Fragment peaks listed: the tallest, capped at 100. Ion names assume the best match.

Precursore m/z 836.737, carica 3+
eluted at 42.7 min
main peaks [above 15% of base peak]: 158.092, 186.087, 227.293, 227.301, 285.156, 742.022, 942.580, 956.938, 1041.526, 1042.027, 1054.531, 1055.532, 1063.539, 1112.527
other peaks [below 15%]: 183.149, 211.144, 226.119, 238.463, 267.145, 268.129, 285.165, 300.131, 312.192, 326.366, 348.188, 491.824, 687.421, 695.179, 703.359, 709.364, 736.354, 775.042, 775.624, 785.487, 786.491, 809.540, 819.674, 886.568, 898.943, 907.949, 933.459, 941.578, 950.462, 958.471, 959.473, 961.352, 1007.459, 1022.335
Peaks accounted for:
y3 +NSK	348.188
y8	961.352
y16++	956.938
y17++ +T	1007.459
y19++ +PI	1112.527
y19+++	742.022
y20+++ +V	775.042
b2 +NA	186.087
b3 +V	285.156
y16-H3PO4++	907.949
y17-H3PO4++	958.471
y19-H3PO4++	1063.539
b3-H2O	267.145
b3-NH3	268.129
a2	158.092
internal-PI-CO	183.149
internal-PI	211.144
internal-PIT	312.192
Putative IDs:
- NAVPITPTLNREQLS[Phospho]TSEENSK (50%)
- NAVPITPTLNREQLSTS[Phospho]EENSK (30%)
- NAVPITPTLNREQLSTSEENS[Phospho]K (5%)
The fragments leave the site open.
From protein: Alpha-S2-casein (CSN1S2, P02663)
Location: 130-151
Precursor neutral mass: 2507.189 Da

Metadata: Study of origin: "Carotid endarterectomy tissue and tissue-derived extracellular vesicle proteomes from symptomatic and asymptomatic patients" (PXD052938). The origin of the sample is Homo sapiens. The proteins underwent trypsin digestion. The measurements used Orbitrap Exploris 480 as the mass spectrometer and HCD for fragmentation.